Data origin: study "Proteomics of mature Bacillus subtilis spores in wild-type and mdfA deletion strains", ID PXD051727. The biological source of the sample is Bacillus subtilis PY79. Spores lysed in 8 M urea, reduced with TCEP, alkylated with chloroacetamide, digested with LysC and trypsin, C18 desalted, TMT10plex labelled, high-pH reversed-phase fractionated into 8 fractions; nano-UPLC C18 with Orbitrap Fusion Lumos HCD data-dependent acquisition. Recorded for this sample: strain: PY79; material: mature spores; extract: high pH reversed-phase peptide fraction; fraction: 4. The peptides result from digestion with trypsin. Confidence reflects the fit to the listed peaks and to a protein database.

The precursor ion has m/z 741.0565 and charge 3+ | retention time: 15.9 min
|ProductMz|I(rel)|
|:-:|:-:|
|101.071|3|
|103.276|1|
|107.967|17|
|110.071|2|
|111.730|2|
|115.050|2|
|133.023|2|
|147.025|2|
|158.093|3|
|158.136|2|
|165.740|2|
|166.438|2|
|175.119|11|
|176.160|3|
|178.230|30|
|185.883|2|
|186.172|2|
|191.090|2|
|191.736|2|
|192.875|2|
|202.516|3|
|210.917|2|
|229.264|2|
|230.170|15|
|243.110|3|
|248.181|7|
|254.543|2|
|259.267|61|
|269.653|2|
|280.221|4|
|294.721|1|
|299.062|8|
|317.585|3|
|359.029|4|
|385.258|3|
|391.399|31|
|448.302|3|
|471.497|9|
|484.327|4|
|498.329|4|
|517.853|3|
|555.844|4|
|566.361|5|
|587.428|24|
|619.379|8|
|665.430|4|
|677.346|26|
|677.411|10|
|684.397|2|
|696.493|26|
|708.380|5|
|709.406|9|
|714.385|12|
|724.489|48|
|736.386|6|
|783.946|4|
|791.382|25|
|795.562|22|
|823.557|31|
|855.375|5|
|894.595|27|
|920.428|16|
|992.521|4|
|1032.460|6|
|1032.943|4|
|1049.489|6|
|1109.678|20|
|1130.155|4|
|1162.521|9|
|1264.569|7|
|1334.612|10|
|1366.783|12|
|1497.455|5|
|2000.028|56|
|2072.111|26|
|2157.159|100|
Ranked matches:
* [+229.1629]-K[+229.1629]HVATNQEGGQM[+15.9949]QYR (99%)
Mods: a TMT 6/10/11-plex tag on the N-terminus, a TMT 6/10/11-plex tag on K1 and oxidation on M12
Formula: C88[13C]8H155N27[15N]2O29S
Error: +0.1 ppm
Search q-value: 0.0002
Protein match: Catalase X (katX, P94377)
Protein's organism: Bacillus subtilis
Precursor neutral mass: 2220.148 Da
Fragment ions: 175.119 [y1] | 855.375 [y7] | 587.428 [b1] | 724.489 [b2] | 823.557 [b3] | 894.595 [b4] | 498.329 [b5++] | 1109.678 [b6] | 619.379 [b7++] | 1366.783 [b8] | 158.093 [y1-NH3] | 791.382 [y7-CH4SO] | 920.428 [y8-CH4SO] | 1162.521 [y10-CH4SO] | 1334.612 [y12-CH4SO] | 696.493 [a2] | 795.562 [a3] | 243.110 [internal GGQ] | 101.071 [immonium Q] | 110.071 [immonium H] | 230.170 [tag ion]